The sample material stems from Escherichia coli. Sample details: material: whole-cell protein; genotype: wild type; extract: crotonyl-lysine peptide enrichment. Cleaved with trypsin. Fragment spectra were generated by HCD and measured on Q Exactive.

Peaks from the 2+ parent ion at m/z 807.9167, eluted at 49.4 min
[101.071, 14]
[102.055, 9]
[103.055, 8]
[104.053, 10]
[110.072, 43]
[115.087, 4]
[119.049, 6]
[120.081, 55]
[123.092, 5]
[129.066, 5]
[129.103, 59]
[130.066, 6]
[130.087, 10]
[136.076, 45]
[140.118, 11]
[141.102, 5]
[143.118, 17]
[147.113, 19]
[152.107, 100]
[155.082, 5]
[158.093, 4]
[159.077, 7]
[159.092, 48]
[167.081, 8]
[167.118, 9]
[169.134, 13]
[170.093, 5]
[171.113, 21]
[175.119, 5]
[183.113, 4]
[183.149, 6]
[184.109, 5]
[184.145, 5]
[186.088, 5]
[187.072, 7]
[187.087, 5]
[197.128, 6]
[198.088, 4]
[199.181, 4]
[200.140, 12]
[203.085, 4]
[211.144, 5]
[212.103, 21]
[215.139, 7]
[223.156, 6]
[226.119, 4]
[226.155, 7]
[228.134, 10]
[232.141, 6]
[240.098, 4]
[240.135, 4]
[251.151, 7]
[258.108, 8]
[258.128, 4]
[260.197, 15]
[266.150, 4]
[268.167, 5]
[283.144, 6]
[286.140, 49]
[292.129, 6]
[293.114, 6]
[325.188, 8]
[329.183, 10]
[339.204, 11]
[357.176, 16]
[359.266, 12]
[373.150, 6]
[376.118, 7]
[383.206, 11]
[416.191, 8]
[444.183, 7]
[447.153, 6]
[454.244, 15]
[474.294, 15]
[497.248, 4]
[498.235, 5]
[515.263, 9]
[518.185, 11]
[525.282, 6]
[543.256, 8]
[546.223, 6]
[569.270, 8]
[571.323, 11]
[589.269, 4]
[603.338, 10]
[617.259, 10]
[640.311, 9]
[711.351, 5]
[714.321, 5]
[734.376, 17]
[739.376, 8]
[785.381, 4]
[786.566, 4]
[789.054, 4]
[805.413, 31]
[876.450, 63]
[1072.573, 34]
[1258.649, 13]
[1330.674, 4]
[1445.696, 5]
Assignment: VADAWK(cr)AAMEDVLK
Probability correct: 99%
Modifications: crotonylation on K6; Share of listed intensity explained: 46%; Cleavages seen: 12 of 13; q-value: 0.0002; Protein match: S-ribosylhomocysteine lyase (luxS, P45578); Observed mass: 1613.819 Da
Peak annotations:
- y1, 147.113
- y2, 260.197
- y3, 359.266
- y4, 474.294
- y5, 603.338
- y6, 734.376
- y7, 805.413
- y8, 876.450
- y9, 1072.573
- y10, 1258.649
- b2, 171.113
- b3, 286.140
- b4, 357.176
- b5, 543.256
- b6, 739.376
- y1-H2O, 129.103
- y1-NH3, 130.087
- b9-NH3(2+), 498.235
- a2, 143.118
- a4, 329.183
- a5, 515.263
- internal ADA, 258.108
- internal K(cr)AA, 339.204
- internal DAW, 373.150
- internal MED, 376.118
- internal AMED, 447.153
- internal AWK(cr), 454.244
- internal AWK(cr)A, 525.282
- internal DAWK(cr), 569.270
- imm(E), 102.055
- imm(M), 104.053
- imm(W), 159.092